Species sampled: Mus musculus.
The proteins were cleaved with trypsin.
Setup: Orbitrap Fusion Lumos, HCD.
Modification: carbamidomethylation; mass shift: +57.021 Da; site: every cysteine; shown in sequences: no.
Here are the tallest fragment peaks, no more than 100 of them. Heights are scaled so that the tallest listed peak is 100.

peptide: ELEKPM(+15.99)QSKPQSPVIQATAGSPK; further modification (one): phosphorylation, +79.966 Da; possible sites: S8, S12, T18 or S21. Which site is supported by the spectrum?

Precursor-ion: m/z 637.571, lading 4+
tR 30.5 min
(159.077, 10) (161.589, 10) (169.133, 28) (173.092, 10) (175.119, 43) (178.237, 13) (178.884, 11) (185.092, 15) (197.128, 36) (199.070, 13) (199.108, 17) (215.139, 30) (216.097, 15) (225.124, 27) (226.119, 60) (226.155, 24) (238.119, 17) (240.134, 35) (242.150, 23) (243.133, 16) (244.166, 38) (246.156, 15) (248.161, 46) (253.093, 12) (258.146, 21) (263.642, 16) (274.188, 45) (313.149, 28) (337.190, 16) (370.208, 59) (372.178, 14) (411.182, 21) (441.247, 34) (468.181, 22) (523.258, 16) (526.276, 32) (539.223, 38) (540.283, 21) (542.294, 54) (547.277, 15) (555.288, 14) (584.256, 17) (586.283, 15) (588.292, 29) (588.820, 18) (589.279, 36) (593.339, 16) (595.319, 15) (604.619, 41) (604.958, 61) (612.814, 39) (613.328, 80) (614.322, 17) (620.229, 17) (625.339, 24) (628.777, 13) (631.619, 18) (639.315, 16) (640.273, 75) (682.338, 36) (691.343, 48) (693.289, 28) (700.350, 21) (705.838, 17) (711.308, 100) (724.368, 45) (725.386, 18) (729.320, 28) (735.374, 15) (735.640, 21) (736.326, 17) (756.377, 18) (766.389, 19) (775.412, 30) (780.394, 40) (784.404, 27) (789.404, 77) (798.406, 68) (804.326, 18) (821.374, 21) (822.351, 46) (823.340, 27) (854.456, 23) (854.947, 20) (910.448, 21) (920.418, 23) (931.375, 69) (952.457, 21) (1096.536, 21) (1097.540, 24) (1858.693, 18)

Evidence: y4 at 468.181 and y5 at 539.223. Fits S21. Does not fit T18. When tested against y6 at 640.273, y7 at 711.308 and b14(2+) at 798.406, the placement at S21 holds and the placement at S12 does not. Compatible with y6 at 640.273, y7 at 711.308 and b14(2+) at 798.406: S21. Not compatible: S8. The modification is located at S21, i.e. ELEKPM(+15.99)QSKPQSPVIQATAGS(+79.97)PK.

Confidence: 0.98
Peak annotations: 711.308 y7, 613.328 y7-H3PO4, 789.404 b14-H2O(2+), 640.273 y6, 798.406 b14(2+), 370.208 y4-H3PO4, 542.294 y6-H3PO4, 691.343 b12-H2O(2+), 822.351 y8-NH3, 539.223 y5, 244.166 y2, 682.338 y13(2+), 441.247 y5-H3PO4, 215.139 a2, 313.149 int(PQS), 693.289 y7-H2O, 225.124 b2-H2O, 226.155 y2-H2O, 468.181 y4, 952.457 y9, 700.350 b12(2+), 411.182 y8-H2O(2+), 854.947 b15(2+), 243.133 b2, 372.178 b3